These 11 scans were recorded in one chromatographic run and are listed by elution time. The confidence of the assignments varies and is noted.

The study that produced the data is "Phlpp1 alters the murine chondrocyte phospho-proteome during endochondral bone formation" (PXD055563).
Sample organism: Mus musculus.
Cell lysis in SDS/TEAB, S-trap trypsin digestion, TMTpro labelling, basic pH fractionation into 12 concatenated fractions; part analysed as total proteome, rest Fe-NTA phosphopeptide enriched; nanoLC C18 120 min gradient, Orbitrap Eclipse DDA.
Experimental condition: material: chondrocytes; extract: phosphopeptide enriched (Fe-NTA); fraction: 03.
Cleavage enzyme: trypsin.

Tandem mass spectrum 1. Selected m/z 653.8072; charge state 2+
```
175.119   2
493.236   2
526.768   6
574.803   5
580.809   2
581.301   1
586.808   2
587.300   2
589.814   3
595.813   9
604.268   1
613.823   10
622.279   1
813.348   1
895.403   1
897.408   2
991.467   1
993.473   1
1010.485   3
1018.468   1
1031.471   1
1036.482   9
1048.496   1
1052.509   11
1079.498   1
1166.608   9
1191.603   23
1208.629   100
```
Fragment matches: 175.119 y1 | 493.236 y5 | 622.279 y6 | 604.268 y6-H2O
Best candidate: [TMTpro]-GS[Phospho]RESSGSR [fairly high]
Elemental formula: C41[13C]7H85N16[15N]2O22P
Taxon: Mus musculus
Observed mass: 1305.600 Da
Order taken from the database: G1-R3, S5-S8

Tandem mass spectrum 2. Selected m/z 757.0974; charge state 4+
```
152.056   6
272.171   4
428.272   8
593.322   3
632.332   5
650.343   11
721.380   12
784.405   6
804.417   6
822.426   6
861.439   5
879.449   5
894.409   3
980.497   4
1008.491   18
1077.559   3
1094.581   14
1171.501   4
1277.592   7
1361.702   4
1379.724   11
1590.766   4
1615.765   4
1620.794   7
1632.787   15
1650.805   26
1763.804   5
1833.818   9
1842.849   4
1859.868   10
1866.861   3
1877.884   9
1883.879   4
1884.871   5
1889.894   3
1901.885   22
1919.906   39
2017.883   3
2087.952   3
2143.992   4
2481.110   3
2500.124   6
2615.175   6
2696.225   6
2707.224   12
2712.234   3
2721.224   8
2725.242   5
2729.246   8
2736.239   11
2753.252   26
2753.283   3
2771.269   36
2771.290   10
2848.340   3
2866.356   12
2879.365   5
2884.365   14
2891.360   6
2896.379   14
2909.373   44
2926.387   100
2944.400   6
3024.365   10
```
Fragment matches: 272.171 y2 | 428.272 y3 | 784.405 y7 | 1094.581 y10 | 1379.724 y12 | 2017.883 y18 | 593.322 b4 | 650.343 b5 | 721.380 b6 | 822.426 b7 | 879.449 b8 | 1008.491 b9 | 1277.592 b12 | 980.497 y9-NH3 | 1077.559 y10-NH3 | 1361.702 y12-H2O | 1650.805 y15-H3PO4 | 1919.906 y18-H3PO4 | 632.332 b5-H2O | 804.417 b7-H2O | 861.439 b8-H2O | 1833.818 b17-H3PO4 | 2143.992 b20-H3PO4 | 2500.124 b24-H3PO4 | 2753.283 b26-H3PO4
Best candidate: [TMTpro]-GGSSGATGEPGDSS[Phospho]DREPGRPSGDRPR [low]; alternatively [TMTpro]-GGSSGATGEPGDS[Phospho]SDREPGRPSGDRPR [low]
Taxon: Mus musculus
Observed mass: 3024.360 Da

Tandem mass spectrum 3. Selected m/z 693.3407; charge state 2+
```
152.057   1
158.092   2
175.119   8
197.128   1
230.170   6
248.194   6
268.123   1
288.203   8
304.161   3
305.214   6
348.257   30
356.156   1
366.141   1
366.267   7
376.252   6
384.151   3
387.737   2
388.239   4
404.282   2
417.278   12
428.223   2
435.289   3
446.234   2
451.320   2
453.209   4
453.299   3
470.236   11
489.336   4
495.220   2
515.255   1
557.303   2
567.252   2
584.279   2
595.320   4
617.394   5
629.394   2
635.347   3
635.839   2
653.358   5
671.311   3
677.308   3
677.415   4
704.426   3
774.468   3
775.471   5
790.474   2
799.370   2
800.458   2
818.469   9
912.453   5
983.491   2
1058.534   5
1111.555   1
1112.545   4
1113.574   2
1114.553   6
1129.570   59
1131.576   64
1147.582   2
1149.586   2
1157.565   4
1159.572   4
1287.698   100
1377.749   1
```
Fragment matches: 175.119 y1 | 304.161 y2 | 376.252 b1 | 489.336 b2 | 617.394 b3 | 704.426 b4 | 818.469 b5 | 158.092 y1-NH3 | 470.236 y4-H3PO4 | 584.279 y5-H3PO4 | 671.311 y6-H3PO4 | 799.370 y7-H3PO4 | 912.453 y8-H3PO4 | 800.458 b5-H2O | 348.257 a1 | 790.474 a5 | 305.214 cleaved tag
Best candidate: [TMTpro]-ALQSNPS[Phospho]ER [high]
Elemental formula: C48[13C]7H94N15[15N]2O22P
Taxon: Mus musculus
Observed mass: 1384.667 Da
Order taken from the database: P6-S7

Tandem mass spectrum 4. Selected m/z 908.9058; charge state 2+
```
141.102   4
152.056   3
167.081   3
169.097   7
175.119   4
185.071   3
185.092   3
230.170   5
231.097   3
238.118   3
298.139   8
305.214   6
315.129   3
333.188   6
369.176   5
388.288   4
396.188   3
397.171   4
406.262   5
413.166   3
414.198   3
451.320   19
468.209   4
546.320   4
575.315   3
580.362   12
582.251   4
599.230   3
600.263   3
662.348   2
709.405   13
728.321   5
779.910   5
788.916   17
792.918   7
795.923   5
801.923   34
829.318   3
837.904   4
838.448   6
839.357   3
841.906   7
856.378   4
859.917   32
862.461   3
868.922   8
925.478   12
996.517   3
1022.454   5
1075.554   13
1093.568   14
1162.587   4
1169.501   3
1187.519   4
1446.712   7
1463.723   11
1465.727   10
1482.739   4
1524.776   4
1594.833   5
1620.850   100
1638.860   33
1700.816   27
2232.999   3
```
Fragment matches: 175.119 y1 | 333.188 y3 | 575.315 y5 | 662.348 y6 | 862.461 y8 | 406.262 b1 | 546.320 b3-H3PO4 | 859.917 prec-H3PO4++ | 305.214 cleaved tag
Best candidate: [TMTpro]-TAS[Phospho]GS[Phospho]SVTSLEGTR [low]; alternatively [TMTpro]-TAS[Phospho]GSS[Phospho]VTSLEGTR [very low]
Taxon: Mus musculus
Observed mass: 1815.797 Da

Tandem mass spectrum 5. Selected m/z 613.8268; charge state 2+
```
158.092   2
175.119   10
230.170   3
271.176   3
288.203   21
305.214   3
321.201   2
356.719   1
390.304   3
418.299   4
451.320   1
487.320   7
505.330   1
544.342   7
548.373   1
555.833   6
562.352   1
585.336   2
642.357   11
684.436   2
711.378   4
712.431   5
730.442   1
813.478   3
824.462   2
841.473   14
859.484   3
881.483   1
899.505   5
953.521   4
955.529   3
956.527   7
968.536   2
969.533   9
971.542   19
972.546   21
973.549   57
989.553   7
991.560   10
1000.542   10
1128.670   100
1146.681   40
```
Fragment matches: 175.119 y1 | 288.203 y2 | 585.336 y5 | 642.357 y6 | 418.299 b1 | 158.092 y1-NH3 | 271.176 y2-NH3 | 711.378 y7-H3PO4 | 487.320 b2-H3PO4 | 544.342 b3-H3PO4 | 712.431 b5-H3PO4 | 841.473 b6-H3PO4 | 390.304 a1 | 305.214 cleaved tag
Best candidate: [TMTpro]-LS[Phospho]GPAELR [high]
Elemental formula: C44[13C]7H89N12[15N]2O18P
Taxon: Mus musculus
Observed mass: 1225.639 Da
Order taken from the database: P4-E6

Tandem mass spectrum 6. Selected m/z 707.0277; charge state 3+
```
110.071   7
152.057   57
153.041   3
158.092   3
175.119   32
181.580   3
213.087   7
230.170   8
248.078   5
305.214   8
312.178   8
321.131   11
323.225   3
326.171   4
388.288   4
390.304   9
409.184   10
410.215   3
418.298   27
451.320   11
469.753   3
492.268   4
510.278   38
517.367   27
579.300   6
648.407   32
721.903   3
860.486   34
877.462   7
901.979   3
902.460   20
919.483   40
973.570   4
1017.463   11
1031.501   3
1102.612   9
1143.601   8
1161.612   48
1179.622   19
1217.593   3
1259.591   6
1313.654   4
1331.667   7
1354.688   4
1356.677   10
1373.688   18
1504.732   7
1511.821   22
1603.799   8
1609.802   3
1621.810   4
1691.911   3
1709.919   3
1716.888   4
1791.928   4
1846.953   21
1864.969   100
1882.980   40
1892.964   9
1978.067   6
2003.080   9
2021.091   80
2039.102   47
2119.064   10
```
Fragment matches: 175.119 y1 | 312.178 y2 | 510.278 y4 | 1017.463 y8 | 1259.591 y10 | 418.298 b1 | 517.367 b2 | 648.407 b3 | 860.486 b5 | 973.570 b6 | 1102.612 b7 | 721.903 b10++ | 1609.802 b11 | 158.092 y1-NH3 | 492.268 y4-H2O | 579.300 y5-H3PO4 | 919.483 y8-H3PO4 | 1161.612 y10-H3PO4 | 1373.688 y12-H3PO4 | 1504.732 y13-H3PO4 | 1603.799 y14-H3PO4 | 1511.821 b11-H3PO4 | 1709.919 b13-H3PO4 | 390.304 a1 | 2119.064 prec | 213.087 PD internal | 326.171 PDL internal | 110.071 Imm-H | 305.214 cleaved tag
Best candidate: [TMTpro]-IVMPDLEPSRS[Phospho]PTHR [high]
Elemental formula: C82[13C]7H149N24[15N]2O29PS
Taxon: Mus musculus
Observed mass: 2118.061 Da
Order taken from the database: P4-D5, P8-R10, P12-T13

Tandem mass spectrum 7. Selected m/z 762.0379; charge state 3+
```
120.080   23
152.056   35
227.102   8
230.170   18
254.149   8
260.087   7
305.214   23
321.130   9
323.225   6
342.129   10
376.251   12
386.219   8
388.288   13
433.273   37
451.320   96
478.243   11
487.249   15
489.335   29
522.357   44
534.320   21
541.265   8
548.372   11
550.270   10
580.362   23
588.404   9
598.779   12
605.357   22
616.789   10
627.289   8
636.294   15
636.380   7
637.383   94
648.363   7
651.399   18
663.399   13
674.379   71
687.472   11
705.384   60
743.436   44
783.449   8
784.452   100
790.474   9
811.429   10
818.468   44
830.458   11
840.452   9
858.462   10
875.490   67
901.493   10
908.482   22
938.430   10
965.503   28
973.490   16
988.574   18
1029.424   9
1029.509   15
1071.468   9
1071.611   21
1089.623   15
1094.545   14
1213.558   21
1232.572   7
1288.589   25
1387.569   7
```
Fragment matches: 451.320 y1 | 580.362 y2 | 637.383 y3 | 784.452 y4 | 433.273 b1 | 534.320 b2 | 605.357 b3 | 1071.468 b7 | 1387.569 b11 | 674.379 b4-H3PO4 | 858.462 b6-H3PO4 | 938.430 b6-H2O | 973.490 b7-H3PO4 | 1232.572 b10-H3PO4 | 260.087 SDG internal | 120.080 Imm-F | 305.214 cleaved tag
Best candidate: [TMTpro]-QTAS[Phospho]PSDGSDGIFGEK[TMTpro] [high]
Elemental formula: C82[13C]14H153N20[15N]4O37P
Taxon: Mus musculus
Observed mass: 2283.092 Da
Order taken from the database: S4-D7, G8-G11
Probable second peptide in the scan: [TMTpro]-GAGTGGLGLTVEGPC[Carbamidomethyl]EAK[TMTpro]/3 at m/z 761.41, with 522.357 y2 | 648.363 b5 | 651.399 y3 | 705.384 b6 | 811.429 y4 | 818.468 b7 | 875.490 b8 | 908.482 y5 | 965.503 y6 | 988.574 b9 | 1089.623 b10 | 1094.545 y7

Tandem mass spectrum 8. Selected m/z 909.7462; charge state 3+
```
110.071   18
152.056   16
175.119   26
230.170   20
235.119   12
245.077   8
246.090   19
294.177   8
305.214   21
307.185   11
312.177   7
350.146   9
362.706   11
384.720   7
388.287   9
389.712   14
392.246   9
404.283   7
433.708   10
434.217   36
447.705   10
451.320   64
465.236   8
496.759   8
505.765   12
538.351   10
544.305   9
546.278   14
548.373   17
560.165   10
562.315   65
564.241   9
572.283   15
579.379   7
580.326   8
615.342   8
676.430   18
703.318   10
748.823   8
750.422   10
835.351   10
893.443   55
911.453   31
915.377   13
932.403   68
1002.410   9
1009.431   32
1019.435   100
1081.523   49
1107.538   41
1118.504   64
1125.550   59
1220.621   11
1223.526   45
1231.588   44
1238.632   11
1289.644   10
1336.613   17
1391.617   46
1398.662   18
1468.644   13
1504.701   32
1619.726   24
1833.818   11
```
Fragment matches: 175.119 y1 | 312.177 y2 | 546.278 y4 | 835.351 y6 | 932.403 y7 | 1019.435 y8 | 1118.504 y9 | 1231.588 y10 | 1391.617 y11 | 1504.701 y12 | 1619.726 y13 | 1833.818 y15 | 392.246 b1 | 447.705 b5++ | 1009.431 b6 | 1223.526 b8 | 1336.613 b9 | 748.823 b10++ | 915.377 y7-NH3 | 1002.410 y8-NH3 | 562.315 b3-H3PO4 | 911.453 b6-H3PO4 | 505.765 b7-H3PO4++ | 1125.550 b8-H3PO4 | 1238.632 b9-H3PO4 | 1398.662 b10-H3PO4 | 235.119 PH internal | 350.146 PHD internal | 564.241 PHDVD internal | 110.071 Imm-H | 305.214 cleaved tag
Best candidate: [TMTpro]-STS[Phospho]PHDVDLC[Carbamidomethyl]LVSPC[Carbamidomethyl]EFSHR [medium]; alternatively [TMTpro]-ST[Phospho]SPHDVDLC[Carbamidomethyl]LVSPC[Carbamidomethyl]EFSHR [very low]
Taxon: Mus musculus
Observed mass: 2726.217 Da

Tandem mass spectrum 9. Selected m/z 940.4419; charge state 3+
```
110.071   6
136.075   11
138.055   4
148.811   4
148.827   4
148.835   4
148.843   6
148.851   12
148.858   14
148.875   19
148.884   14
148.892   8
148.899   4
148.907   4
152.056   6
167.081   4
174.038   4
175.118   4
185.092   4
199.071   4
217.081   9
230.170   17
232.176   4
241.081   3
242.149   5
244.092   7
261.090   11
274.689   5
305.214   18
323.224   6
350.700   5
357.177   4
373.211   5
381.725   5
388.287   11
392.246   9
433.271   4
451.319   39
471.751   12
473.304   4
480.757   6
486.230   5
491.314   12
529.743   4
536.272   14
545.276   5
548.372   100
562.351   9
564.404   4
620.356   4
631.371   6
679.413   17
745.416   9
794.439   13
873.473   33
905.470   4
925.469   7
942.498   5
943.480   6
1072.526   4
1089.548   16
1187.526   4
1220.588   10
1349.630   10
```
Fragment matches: 451.319 y1 | 548.372 y2 | 274.689 y2++ | 679.413 y3 | 794.439 y4 | 392.246 b1 | 491.314 b2 | 562.351 b3 | 1187.526 b8 | 905.470 y5-NH3 | 473.304 b2-H2O | 631.371 b4-H3PO4 | 745.416 b5-H3PO4 | 873.473 b6-H3PO4 | 1089.548 b8-H3PO4 | 1220.588 b9-H3PO4 | 1349.630 b10-H3PO4 | 199.071 SE-H2O internal | 217.081 SE internal | 242.149 LQ internal | 244.092 QD internal | 261.090 EM internal | 357.177 LQD internal | 136.075 Imm-Y | 305.214 cleaved tag
Best candidate: [TMTpro]-SVAS[Phospho]NQSEMEYSSLQDMPK[TMTpro] [high]
Elemental formula: C103[13C]14H190N25[15N]4O44PS2
Taxon: Mus musculus
Observed mass: 2818.304 Da
Order taken from the database: S4-E8, M9-Q15

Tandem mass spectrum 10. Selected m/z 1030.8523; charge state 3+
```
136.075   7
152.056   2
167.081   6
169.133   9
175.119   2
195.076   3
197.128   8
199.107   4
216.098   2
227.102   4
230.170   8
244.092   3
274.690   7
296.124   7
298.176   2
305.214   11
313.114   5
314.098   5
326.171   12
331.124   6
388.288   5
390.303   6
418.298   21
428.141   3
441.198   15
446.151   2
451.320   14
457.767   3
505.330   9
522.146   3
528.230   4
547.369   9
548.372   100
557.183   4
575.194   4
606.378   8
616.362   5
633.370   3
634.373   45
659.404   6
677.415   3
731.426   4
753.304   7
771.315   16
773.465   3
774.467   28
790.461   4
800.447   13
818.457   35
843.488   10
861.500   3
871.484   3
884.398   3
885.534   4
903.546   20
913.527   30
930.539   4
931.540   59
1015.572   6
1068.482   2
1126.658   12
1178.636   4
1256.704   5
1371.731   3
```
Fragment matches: 451.320 y1 | 548.372 y2 | 274.690 y2++ | 677.415 y3 | 774.467 y4 | 418.298 b1 | 505.330 b2 | 634.373 b3 | 731.426 b4 | 818.457 b5 | 931.540 b6 | 1256.704 b9 | 1371.731 b10 | 659.404 y3-H2O | 843.488 y5-H3PO4 | 457.767 y6-H3PO4++ | 1015.572 y7-H3PO4 | 1178.636 y8-H3PO4 | 616.362 b3-H2O | 800.447 b5-H2O | 913.527 b6-H2O | 390.303 a1 | 606.378 a3 | 790.461 a5 | 903.546 a6 | 169.133 PV-CO internal | 197.128 PV internal | 199.107 EP-CO internal | 216.098 SQ internal | 227.102 EP internal | 244.092 QD internal | 298.176 PSL internal | 313.114 DSQ-H2O internal | 326.171 PVE internal | 331.124 DSQ internal | 441.198 PVED internal | 446.151 DSQD internal | 528.230 PVEDS internal | 136.075 Imm-Y | 305.214 cleaved tag
Best candidate: [TMTpro]-LSEPSLPVEDSQDLYTAS[Phospho]PEPK[TMTpro] [medium]; alternatively [TMTpro]-LSEPSLPVEDSQDLYT[Phospho]ASPEPK[TMTpro] [very low]
Taxon: Mus musculus
Observed mass: 3089.535 Da

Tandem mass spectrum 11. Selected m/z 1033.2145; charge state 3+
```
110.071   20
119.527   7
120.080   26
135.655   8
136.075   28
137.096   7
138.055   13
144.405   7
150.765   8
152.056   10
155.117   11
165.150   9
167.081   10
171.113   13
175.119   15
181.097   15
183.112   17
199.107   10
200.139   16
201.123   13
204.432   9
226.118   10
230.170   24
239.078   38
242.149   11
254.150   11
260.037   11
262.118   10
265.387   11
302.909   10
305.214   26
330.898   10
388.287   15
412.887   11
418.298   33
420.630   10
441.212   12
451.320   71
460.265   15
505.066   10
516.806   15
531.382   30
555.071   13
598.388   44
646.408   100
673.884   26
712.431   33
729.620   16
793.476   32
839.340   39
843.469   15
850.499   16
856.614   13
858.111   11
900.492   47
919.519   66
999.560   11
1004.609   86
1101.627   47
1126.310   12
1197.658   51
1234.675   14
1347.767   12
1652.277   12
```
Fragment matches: 451.320 y1 | 598.388 y2 | 712.431 y3 | 843.469 y4 | 900.492 y5 | 999.560 y6 | 1197.658 y8 | 418.298 b1 | 531.382 b2 | 646.408 b3 | 793.476 b4 | 850.499 b5 | 919.519 b6-H3PO4 | 171.113 PT-CO internal | 181.097 PT-H2O internal | 183.112 LS-H2O internal | 199.107 PT internal | 201.123 LS internal | 226.118 QP internal | 242.149 LQ internal | 262.118 NF internal | 120.080 Imm-F | 305.214 cleaved tag
Best candidate: [TMTpro]-LLDFGS[Phospho]LSNLQVTQPTVGMNFK[TMTpro] [high]
Elemental formula: C124[13C]14H224N29[15N]4O42PS
Taxon: Mus musculus
Observed mass: 3096.622 Da
Order taken from the database: S6-Q14, P15-T16